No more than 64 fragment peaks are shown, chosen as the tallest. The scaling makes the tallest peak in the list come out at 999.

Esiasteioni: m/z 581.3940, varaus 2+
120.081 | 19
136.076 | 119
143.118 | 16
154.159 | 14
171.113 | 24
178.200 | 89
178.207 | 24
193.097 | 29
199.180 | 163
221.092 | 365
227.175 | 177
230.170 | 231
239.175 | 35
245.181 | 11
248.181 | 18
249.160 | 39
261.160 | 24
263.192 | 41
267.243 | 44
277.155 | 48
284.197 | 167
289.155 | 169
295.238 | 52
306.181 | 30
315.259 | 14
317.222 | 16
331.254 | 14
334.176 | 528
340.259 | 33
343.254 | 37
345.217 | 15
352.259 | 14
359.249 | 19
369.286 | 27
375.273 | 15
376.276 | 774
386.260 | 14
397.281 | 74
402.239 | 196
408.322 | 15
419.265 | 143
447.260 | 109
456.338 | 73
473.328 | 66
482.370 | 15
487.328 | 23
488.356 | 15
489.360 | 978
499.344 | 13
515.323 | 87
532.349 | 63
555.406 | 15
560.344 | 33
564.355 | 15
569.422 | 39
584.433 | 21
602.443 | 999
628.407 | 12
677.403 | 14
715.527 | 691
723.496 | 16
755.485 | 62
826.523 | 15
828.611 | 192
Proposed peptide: YGLLLLLK[TMT6plex] [99%]
Formula: C55[13C]4H101N10[15N]O12 | Calculated monoisotopic mass: 1160.7736 Da | Share of listed intensity explained: 80% | Bond coverage: 6 of 7
What each peak is:
136.076,imm(Y)
143.118,int(GL-CO)
171.113,int(GL)
193.097,a2
199.180,int(LL-CO)
221.092,b2
227.175,int(LL)
230.170,tag ion
284.197,int(GLL)
306.181,a3
334.176,b3
340.259,int(LLL)
359.249,y1-NH3
376.276,y1
397.281,int(GLLL)
419.265,a4
447.260,b4
489.360,y2
532.349,a5
560.344,b5
584.433,y3-H2O
602.443,y3
715.527,y4
828.611,y5

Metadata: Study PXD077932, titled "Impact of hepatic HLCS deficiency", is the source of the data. The biological source of the sample is Mus musculus. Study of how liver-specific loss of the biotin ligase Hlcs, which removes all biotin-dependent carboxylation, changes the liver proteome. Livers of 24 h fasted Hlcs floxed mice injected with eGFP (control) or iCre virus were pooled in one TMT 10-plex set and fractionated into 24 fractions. Recorded for this sample: run type: fraction series; material: liver; genotype: Hlcs floxed; time: 24 h fasted; tmt mix: eGFP-injected control and iCre-injected Hlcs liver knockout; fraction: 24. The protease here was trypsin. Instrument: Orbitrap Fusion Lumos (fragmentation by HCD).